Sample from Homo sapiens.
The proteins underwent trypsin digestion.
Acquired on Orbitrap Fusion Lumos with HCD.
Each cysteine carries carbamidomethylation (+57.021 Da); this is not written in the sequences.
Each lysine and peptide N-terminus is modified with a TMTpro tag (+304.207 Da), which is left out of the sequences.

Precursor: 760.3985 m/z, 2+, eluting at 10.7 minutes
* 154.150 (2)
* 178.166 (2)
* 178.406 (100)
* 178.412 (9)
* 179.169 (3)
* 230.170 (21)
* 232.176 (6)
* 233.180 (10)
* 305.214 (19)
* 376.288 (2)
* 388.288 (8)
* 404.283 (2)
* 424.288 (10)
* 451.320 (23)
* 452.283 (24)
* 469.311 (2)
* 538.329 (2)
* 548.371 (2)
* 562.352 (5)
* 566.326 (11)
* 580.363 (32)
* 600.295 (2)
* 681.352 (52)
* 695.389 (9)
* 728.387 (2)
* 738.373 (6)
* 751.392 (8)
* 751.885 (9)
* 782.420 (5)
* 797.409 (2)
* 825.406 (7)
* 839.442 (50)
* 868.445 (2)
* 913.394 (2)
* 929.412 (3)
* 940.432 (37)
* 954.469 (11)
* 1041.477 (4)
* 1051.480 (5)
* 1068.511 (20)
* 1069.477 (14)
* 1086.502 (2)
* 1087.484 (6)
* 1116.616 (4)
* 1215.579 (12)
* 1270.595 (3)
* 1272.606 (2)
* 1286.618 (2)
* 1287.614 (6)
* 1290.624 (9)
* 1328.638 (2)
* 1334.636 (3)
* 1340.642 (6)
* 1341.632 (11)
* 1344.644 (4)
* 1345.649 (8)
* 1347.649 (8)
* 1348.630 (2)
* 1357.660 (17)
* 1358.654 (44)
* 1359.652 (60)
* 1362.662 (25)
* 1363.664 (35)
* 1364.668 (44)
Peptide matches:
- FNDGSDEK, probability 0.99
Modified residues: only the fixed ones; Chemical formula: C53[13C]14H104N12[15N]4O23; Error: +0.9 ppm; Intensity explained: 42%; Backbone bonds with an ion: 7 of 7; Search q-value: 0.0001; Source protein: ATP synthase F(1) complex subunit alpha, mitochondrial (ATP5F1A, P25705); Organism: Homo sapiens; Order not shown by the fragments: none
Ions assigned: 305.214 is cleaved tag, 424.288 is a1, 451.320 is y1, 452.283 is b1, 538.329 is a2, 562.352 is y2-H2O, 566.326 is b2, 580.363 is y2, 681.352 is b3, 695.389 is y3, 738.373 is b4, 751.392 is parent-H2O++, 751.885 is parent-NH3++, 782.420 is y4, 797.409 is a5, 825.406 is b5, 839.442 is y5, 940.432 is b6, 954.469 is y6, 1041.477 is a7, 1068.511 is y7, 1069.477 is b7